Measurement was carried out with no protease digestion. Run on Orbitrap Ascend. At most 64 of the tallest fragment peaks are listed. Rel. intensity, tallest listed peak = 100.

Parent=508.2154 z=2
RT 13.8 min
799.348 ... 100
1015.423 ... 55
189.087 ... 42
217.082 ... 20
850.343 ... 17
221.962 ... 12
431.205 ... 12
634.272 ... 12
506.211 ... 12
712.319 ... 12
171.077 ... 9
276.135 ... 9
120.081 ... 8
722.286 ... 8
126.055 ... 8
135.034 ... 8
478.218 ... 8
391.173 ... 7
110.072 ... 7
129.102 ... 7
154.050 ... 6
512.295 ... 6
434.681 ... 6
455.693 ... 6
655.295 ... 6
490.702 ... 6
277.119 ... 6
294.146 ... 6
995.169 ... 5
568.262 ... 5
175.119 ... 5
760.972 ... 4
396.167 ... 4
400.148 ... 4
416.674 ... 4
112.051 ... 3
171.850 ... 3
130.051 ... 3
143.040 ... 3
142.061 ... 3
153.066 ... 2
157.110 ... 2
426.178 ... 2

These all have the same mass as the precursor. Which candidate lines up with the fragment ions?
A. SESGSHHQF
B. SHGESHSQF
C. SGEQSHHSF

The answer is SESGSHHQF, option A.

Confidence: high
Peak labels: y2+ +QF 294.146; y3+ +H 431.205; y4+ +H 568.262; y5+ +S 655.295; y6+ +G 712.319; y7+ +S 799.348; b2+ +SE 217.082; b7+ 722.286; b8+ +Q 850.343; y2-H2O+ 276.135; y2-NH3+ 277.119; y7-H2O++ 391.173; y8-H2O++ 455.693; b8-H2O++ 416.674; a2+ 189.087; prec+ 1015.423; H immonium 110.072; F immonium 120.081